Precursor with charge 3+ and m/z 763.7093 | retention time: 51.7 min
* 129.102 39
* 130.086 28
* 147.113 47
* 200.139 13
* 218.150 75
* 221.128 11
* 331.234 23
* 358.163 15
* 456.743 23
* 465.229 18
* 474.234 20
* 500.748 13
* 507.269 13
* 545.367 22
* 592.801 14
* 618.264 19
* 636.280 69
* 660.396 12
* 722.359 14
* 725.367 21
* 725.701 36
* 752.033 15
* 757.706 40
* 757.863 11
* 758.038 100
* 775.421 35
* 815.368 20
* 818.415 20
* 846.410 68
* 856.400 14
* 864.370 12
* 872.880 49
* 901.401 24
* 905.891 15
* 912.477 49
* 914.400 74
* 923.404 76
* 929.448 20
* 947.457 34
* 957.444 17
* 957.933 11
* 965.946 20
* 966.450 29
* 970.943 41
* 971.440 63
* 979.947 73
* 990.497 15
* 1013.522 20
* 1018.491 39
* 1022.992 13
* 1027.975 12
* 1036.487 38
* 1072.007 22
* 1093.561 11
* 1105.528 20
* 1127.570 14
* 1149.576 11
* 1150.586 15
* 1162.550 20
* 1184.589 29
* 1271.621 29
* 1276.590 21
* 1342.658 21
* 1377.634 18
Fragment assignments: 147.113 -> y1, 218.150 -> y2, 331.234 -> y3, 545.367 -> y5, 660.396 -> y6, 775.421 -> y7, 912.477 -> y8, 456.743 -> y8(2+), 1013.522 -> y9, 507.269 -> y9(2+), 1127.570 -> y10, 1184.589 -> y11, 592.801 -> y11(2+), 1271.621 -> y12, 1342.658 -> y13, 722.359 -> y14(2+), 725.367 -> y20(3+), 636.280 -> b5, 846.410 -> b7, 947.457 -> b8, 474.234 -> b8(2+), 1018.491 -> b9, 1105.528 -> b10, 1162.550 -> b11, 1276.590 -> b12, 1377.634 -> b13, 757.863 -> b14(2+), 815.368 -> b15(2+), 872.880 -> b16(2+), 923.404 -> b17(2+), 979.947 -> b18(2+), 1036.487 -> b19(2+), 1072.007 -> b20(2+), 129.102 -> y1-H2O, 130.086 -> y1-NH3, 200.139 -> y2-H2O, 818.415 -> y16-H2O(2+), 618.264 -> b5-H2O, 358.163 -> b6-H2O(2+), 929.448 -> b8-H2O, 465.229 -> b8-H2O(2+), 500.748 -> b9-H2O(2+), 864.370 -> b16-NH3(2+), 914.400 -> b17-H2O(2+), 970.943 -> b18-H2O(2+), 971.440 -> b18-NH3(2+), 1027.975 -> b19-NH3(2+), 990.497 -> a9, 757.706 -> prec-H2O(3+), 758.038 -> prec-NH3(3+), 725.701 -> y20(3+) 13C
Putative peptide: DRYNSPLTASGNTHDDTLLAK
Conf.: 99%
Mods: none
Formula: C96H153N29O36
Precursor error: +1.2 ppm
Intensity explained: 89%
Protein: Outer envelope protein 80 (KIW84_057916, A0A9D4X4X6)
Protein positions: 503-523
Protein's organism: Pisum sativum
Observed mass: 2288.106 Da

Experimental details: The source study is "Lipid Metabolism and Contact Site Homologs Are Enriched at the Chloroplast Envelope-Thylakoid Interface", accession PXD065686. The sample material stems from Lathyrus oleraceus. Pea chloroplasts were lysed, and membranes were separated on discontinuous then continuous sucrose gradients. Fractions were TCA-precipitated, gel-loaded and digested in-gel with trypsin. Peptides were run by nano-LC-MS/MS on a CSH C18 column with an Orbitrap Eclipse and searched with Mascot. Conditions of this sample: material: chloroplast membrane fraction; extract: sucrose gradient membrane fraction, in-gel tryptic digest. Cleavage enzyme: trypsin. Measurements were performed with Orbitrap Eclipse as the instrument.